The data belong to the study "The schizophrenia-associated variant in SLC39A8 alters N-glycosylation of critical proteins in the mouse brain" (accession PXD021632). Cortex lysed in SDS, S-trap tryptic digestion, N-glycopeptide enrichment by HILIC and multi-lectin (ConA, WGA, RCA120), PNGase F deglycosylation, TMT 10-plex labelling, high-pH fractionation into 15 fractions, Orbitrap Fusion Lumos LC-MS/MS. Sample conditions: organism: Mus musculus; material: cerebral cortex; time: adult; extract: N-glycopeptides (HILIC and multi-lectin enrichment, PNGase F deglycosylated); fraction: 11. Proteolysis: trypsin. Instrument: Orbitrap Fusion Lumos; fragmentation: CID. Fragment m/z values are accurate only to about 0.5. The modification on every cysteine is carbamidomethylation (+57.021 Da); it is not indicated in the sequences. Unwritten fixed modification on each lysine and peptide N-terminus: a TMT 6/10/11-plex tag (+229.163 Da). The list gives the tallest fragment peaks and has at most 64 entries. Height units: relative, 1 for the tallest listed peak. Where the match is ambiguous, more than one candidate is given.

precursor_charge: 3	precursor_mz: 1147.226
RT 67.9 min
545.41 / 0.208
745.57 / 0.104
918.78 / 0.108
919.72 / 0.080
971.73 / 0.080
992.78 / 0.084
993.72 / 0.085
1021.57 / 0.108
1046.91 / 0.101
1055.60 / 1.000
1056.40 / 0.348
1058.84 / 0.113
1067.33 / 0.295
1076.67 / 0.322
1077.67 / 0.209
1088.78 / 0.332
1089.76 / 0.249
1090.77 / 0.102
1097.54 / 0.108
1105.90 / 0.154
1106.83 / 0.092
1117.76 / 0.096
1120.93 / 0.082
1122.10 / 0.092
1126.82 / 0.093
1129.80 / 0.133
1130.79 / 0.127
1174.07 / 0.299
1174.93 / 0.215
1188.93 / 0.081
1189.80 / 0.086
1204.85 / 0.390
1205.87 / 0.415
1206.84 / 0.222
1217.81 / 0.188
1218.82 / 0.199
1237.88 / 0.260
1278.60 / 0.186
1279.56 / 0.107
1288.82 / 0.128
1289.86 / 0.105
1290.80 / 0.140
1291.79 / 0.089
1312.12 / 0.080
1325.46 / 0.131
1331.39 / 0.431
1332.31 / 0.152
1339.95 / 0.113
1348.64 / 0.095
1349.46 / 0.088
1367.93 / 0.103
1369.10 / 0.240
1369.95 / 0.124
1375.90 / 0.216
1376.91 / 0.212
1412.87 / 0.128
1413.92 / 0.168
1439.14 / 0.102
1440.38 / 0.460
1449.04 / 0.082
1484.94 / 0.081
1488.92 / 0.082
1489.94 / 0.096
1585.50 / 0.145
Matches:
1. GLETFSQLVYQDSFGTFTIN(+0.98)ESSIADSPR (0.65)
2. GLETFSQ(+0.98)LVYQDSFGTFTINESSIADSPR (0.05)
Precursor neutral mass: 3438.656 Da
Fragment matches (top candidate): y5 (545.41), y7 (745.57), b7 (992.78), y10 (1076.67), y10 M+1 (1077.67), b8-NH3 (1088.78), b8-NH3 M+1 (1089.76), b8 (1105.90), b8 M+1 (1106.83), y11 (1189.80), b9 (1204.85), y23++ (1288.82), y12 (1290.80), y12 M+1 (1291.79), b22++ (1348.64), b10 (1367.93)